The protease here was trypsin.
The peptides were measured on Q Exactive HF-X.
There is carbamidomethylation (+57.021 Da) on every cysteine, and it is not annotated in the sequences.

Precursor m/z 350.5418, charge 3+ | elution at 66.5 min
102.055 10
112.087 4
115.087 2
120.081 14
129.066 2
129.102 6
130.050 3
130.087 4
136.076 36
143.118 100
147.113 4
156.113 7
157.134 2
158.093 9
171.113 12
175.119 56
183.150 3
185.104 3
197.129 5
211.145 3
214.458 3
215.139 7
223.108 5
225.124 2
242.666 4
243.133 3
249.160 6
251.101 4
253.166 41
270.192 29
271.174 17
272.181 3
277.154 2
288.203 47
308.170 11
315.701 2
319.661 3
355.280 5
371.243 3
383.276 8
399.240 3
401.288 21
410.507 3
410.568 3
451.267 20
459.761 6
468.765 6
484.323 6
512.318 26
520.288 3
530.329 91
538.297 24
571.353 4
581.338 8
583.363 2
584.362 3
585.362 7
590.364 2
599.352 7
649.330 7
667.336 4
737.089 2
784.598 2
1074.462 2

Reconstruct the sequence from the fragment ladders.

For the precursor at m/z 350.5418 in charge state 3+, the neutral mass is 1048.604 Da.

y ladder, starting at 19.018 for water plus a proton, read from the C-terminus:
y1 175.119: +156.101 = R
y2 288.203: +113.084 = L/I
y3 451.267: +163.064 = Y
y4 538.297: +87.030 = S
y5 667.336: +129.039 = E
From: last y ion; to: whole peptide (MH+); difference: 382.27 = a stretch of undetermined residues

b series, reading in from the N-terminus, initial value a proton (1.007):
b2 270.192: +269.185 = possibly L/I + R
b3 383.276: +113.084 = L/I
b4 512.318: +129.042 = E
b5 599.352: +87.034 = S
Interval from the last b ion to the full peptide (MH+ less H2O): 432.25 = a stretch of undetermined residues

What the steps support is {269.185}LESYLR; they leave the rest open. Read L as L or I.

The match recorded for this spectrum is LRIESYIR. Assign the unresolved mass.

- LR: calculated 269.185, observed 269.185
The whole peptide comes to 1048.603 Da, against 1048.604 measured.

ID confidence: 0.99
What each peak is: 102.06 is imm(E) | 112.09 is imm(R-NH3) | 136.08 is imm(Y) | 158.09 is y1-NH3 | 175.12 is y1 | 215.14 is internal IE-CO | 223.11 is internal SY-CO | 225.12 is internal IE-H2O | 243.13 is internal IE | 249.16 is internal YI-CO | 251.10 is internal SY | 253.17 is b2-NH3 | 270.19 is b2 | 271.17 is y2-NH3 | 277.15 is internal YI | 288.20 is y2 | 355.28 is a3 | 383.28 is b3 | 451.27 is y3 | 459.76 is y7-H2O++ | 468.77 is y7++ | 484.32 is a4 | 512.32 is b4 | 520.29 is y4-H2O | 538.30 is y4 | 571.35 is a5 | 581.34 is b5-H2O | 599.35 is b5 | 649.33 is y5-H2O | 667.34 is y5